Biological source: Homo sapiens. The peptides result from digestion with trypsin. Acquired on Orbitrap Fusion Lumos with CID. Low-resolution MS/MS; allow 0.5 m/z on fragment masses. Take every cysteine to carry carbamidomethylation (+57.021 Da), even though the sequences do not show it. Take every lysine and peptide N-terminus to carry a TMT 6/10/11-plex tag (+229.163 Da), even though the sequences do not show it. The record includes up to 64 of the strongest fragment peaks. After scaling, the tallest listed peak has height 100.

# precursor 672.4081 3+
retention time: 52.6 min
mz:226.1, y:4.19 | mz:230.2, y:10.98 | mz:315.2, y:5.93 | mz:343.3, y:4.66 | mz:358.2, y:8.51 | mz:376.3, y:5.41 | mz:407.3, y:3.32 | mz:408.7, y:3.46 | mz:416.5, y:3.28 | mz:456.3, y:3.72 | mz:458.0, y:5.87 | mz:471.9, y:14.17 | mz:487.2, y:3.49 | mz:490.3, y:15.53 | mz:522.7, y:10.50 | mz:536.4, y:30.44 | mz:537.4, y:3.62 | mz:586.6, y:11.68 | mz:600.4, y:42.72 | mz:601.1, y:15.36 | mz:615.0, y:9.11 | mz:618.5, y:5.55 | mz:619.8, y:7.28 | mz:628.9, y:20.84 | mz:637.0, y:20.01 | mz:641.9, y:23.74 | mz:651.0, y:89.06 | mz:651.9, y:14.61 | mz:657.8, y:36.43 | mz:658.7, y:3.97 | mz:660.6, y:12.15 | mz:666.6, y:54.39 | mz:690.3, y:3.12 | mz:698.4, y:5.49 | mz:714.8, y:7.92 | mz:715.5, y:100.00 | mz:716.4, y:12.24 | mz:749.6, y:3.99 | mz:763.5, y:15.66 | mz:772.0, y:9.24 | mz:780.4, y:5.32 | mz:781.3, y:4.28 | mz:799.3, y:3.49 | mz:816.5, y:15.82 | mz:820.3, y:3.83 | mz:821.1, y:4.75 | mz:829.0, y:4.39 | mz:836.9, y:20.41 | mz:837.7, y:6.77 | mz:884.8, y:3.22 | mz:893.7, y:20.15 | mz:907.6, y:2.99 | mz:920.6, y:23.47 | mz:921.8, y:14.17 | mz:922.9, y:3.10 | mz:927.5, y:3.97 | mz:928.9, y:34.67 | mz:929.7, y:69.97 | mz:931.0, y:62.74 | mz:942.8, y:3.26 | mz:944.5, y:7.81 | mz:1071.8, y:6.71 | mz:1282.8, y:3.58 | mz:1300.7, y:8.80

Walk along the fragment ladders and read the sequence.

Precursor m/z 672.4081, charge 3+, neutral mass 2014.202 Da.

Series: y; read from: C-terminus; start: water plus a proton (19.018):
y1 376.3: +357.3 = K(+229.16)
y2 490.3: +114.0 = N
y3 618.5: +128.2 = Q
y4 715.5: +97.0 = P
y5 816.5: +101.0 = T
y6 944.5: +128.0 = Q
From the last y ion to the whole peptide (MH+): 1070.7 = residues not identified by this step

Starting from a proton (1.007), the b series reads from the N-terminus:
b1 343.3: +342.3 = L/I with the terminal +229.16
b2 456.3: +113.0 = L/I
b4 942.8: +486.5 = perhaps E + K(+229.16) (order unknown)
b5 1071.8: +129.0 = E
b7 1300.7: +228.9 = perhaps D + N, or Q + T (order unknown)

Sequence with mass gaps: LL{486.5}EQTPQNK. L is written for L/I.

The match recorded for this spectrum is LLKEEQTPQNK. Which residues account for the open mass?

486.5 Da is K(+229.16)E, whose residues add up to 486.300.
Calculated mass 2014.203 Da; observed 2014.202 Da.

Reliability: near certain, 99%
Peak identities:
715.5  y4
651.0  b7 2+
666.6  precursor-H2O 3+
600.4  b6 2+ or y3-H2O
536.4  b5 2+
641.9  b7-H2O 2+
836.9  y10 2+
816.5  y5
763.5  b9 2+
490.3  y2
471.9  b4 2+
716.4  y4 M+1
1300.7  b7
358.2  y1-H2O or y4 2+
944.5  y6
1071.8  b5
315.2  a1
618.5  y3
698.4  y4-NH3
376.3  y1
780.4  y9 2+
343.3  b1
927.5  y6-NH3
456.3  b2
1282.8  b7-H2O
408.7  y5 2+
407.3  b3 2+
942.8  b4